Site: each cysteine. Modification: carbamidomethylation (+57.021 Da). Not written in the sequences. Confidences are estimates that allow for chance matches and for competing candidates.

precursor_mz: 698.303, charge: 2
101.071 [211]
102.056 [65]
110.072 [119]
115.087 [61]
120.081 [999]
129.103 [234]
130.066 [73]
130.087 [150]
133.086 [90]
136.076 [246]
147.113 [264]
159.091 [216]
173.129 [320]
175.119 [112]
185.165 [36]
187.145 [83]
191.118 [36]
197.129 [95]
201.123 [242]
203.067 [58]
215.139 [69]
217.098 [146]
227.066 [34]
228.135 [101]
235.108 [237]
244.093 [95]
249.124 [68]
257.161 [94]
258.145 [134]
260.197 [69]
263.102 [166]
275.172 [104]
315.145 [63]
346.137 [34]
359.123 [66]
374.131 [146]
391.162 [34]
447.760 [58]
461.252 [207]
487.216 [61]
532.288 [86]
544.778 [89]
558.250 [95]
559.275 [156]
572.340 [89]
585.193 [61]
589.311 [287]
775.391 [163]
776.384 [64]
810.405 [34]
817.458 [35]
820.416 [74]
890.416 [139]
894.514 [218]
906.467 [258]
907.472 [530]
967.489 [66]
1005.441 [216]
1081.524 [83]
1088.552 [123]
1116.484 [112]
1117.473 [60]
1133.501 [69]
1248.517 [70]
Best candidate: FDQDDWGAWQK 99%
Monoisotopic mass: 1394.5891 Da; Cleavages seen: 9 of 10; Observed mass: 1394.591 Da
Identified fragments:
101.071 [211] <imm(Q)>
102.056 [65] <?>
110.072 [119] <?>
115.087 [61] <?>
120.081 [999] <imm(F)>
129.103 [234] <y1-H2O>
130.066 [73] <?>
130.087 [150] <y1-NH3>
133.086 [90] <?>
136.076 [246] <?>
147.113 [264] <y1>
159.091 [216] <imm(W)>
173.129 [320] <?>
175.119 [112] <?>
185.165 [36] <?>
187.145 [83] <?>
191.118 [36] <?>
197.129 [95] <?>
201.123 [242] <?>
203.067 [58] <?>
215.139 [69] <?>
217.098 [146] <?>
227.066 [34] <?>
228.135 [101] <?>
235.108 [237] <a2>
244.093 [95] <int. DQ>
249.124 [68] <?>
257.161 [94] <y2-H2O>
258.145 [134] <y2-NH3>
260.197 [69] <?>
263.102 [166] <b2>
275.172 [104] <y2>
315.145 [63] <int. WQ>
346.137 [34] <?>
359.123 [66] <?>
374.131 [146] <b3-NH3>
391.162 [34] <b3>
447.760 [58] <?>
461.252 [207] <y3>
487.216 [61] <?>
532.288 [86] <y4>
544.778 [89] <?>
558.250 [95] <y9-H2O 2+>
559.275 [156] <?>
572.340 [89] <?>
585.193 [61] <?>
589.311 [287] <y5>
775.391 [163] <y6>
776.384 [64] <?>
810.405 [34] <?>
817.458 [35] <?>
820.416 [74] <?>
890.416 [139] <y7>
894.514 [218] <?>
906.467 [258] <?>
907.472 [530] <?>
967.489 [66] <?>
1005.441 [216] <y8>
1081.524 [83] <?>
1088.552 [123] <?>
1116.484 [112] <y9-NH3>
1117.473 [60] <?>
1133.501 [69] <y9>
1248.517 [70] <?>

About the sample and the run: Sample organism: Homo sapiens. Experimental condition: material: cell line; strain: OVISE. Fragmentation technique: HCD.